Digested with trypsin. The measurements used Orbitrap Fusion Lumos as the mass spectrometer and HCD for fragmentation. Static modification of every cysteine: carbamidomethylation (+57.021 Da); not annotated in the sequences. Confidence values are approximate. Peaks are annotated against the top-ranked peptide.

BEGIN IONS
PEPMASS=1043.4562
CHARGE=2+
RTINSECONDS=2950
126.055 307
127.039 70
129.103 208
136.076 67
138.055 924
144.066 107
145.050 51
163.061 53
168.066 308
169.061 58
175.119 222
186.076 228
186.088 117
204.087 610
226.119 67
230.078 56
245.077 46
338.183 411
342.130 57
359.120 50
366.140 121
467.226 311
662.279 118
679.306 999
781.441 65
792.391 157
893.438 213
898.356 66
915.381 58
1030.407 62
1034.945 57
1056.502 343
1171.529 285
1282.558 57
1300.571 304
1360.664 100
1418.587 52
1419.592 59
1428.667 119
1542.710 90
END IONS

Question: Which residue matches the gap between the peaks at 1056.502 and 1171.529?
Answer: The spacing of 115.027 matches aspartate (D), whose residue mass is 115.027.

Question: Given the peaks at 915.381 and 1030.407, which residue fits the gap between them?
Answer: Gap: 115.026 | Match: aspartate (D) | Residue mass: 115.027

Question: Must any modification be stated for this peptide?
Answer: No, nothing to report.

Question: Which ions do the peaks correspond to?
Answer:
y1 175.12
y2 338.18
y3 467.23
y5 679.31
y6 792.39
y7 893.44
y8 1056.50
y9 1171.53
y10 1300.57
y11 1428.67
y12 1542.71
b2 186.09
b8 915.38
b9 1030.41
y5-NH3 662.28
y10-H2O 1282.56
b2-NH3 169.06
b8-NH3 898.36
parent-NH3++ 1034.95
internal-ND 230.08
internal-DE 245.08
internal-PDE 342.13
internal-NDE 359.12
Y immonium 136.08

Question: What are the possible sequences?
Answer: GQNDENKEDYTIPDEYR - very high, 99%

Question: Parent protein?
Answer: Matrin-3 (Matr3, Q8K310, Mus musculus), residues 763 to 779.

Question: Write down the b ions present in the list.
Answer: b2, b8 and b9.

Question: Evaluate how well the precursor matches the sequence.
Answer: The calculated m/z equals 1043.4534; accordingly, the error equals +2.7 ppm.